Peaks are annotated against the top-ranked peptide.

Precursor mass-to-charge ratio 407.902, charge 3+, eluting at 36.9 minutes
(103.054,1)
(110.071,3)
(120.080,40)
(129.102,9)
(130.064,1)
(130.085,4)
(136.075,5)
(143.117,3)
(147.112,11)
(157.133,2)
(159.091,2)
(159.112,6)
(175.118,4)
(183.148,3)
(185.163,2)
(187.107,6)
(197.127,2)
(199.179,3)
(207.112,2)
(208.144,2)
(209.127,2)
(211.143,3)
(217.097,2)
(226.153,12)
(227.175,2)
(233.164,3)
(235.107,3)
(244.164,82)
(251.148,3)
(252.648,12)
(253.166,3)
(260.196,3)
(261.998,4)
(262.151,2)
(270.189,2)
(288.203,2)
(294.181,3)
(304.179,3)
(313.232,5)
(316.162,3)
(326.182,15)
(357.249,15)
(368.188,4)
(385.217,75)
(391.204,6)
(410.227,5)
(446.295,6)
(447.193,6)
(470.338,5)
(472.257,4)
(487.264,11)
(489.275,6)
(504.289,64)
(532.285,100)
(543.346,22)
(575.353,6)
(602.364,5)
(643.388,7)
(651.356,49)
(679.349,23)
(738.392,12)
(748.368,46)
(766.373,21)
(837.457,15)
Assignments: 147.112 y1, 244.164 y2, 357.249 y3, 543.346 y5, 270.189 b2, 385.217 b3, 532.285 b4, 679.349 b5, 129.102 y1-H2O, 130.085 y1-NH3, 226.153 y2-H2O, 253.166 b2-NH3, 368.188 b3-NH3, 748.368 b6-H2O, 504.289 a4, 651.356 a5, 159.112 int. SV-CO, 183.148 int. IP-CO, 187.107 int. SV, 207.112 int. FS-CO, 211.143 int. IP, 217.097 int. FS-H2O, 235.107 int. FS, 120.080 imm(F)
Candidates, best first:
* LRDFFSVIPK	99%
Mods: none | Chemical formula: C59H92N14O14 | Calculated mass: 1220.6917 Da | Intensity explained: 74% | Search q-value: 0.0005 | Protein match: PCI domain-containing protein (PPAR00522_LOCUS14020, A0A7S0V359) | Order not fixed by the main ion series: L1-R2, S6-V7

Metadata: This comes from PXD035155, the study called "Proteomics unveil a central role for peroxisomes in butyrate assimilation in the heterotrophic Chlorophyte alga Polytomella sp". organism=Polytomella sp. SAG 198.80. The sample: strain: SAG 198.80; material: cells; medium: HAP medium with acetate (1 gC/L); time: exponential growth phase. Enzyme used for proteolysis: trypsin. Acquired on Q Exactive HF.